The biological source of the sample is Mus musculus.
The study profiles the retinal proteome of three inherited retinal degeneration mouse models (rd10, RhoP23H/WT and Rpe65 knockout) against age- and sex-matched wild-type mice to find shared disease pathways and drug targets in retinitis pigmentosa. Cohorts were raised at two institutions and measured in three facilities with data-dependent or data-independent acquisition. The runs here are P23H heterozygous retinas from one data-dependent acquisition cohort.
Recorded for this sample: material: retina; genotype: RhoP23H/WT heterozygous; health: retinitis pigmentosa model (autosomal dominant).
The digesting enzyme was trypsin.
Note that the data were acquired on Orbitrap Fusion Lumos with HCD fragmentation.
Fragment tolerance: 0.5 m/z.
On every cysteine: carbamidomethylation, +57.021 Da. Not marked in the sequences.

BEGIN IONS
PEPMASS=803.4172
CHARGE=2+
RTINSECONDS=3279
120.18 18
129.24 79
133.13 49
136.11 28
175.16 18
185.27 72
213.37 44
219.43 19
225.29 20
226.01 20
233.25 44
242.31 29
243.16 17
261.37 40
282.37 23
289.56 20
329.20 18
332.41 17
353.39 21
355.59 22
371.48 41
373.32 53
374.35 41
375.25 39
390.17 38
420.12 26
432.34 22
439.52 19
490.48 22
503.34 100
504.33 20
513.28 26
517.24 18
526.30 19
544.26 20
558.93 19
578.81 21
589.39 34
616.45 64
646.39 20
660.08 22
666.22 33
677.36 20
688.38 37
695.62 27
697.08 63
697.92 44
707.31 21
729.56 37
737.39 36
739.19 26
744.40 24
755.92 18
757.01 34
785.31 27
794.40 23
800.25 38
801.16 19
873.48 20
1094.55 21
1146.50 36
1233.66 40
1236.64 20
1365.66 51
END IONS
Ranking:
1) LVCSGDTGSLILTNR [very high]
Monoisotopic mass: 1604.8192 Da
Error: +0.4 ppm
Explained intensity: 30%
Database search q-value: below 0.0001
From protein: Neutral alpha-glucosidase C (Ganc, Q8BVW0)
Residues: 96-110
Protein's organism: Mus musculus
Observed mass: 1604.820 Da
Marked peaks: y4 at 503.34; a2 at 185.27; y5 at 616.45; b3 at 373.32; b2 at 213.37; y12 at 1233.66; y3 at 390.17; y6 at 729.56; y11 at 1146.50; parent-H2O^2 at 794.40; a4 at 432.34; y8 at 873.48; y4 13C at 504.33; y1 at 175.16; b5 at 517.24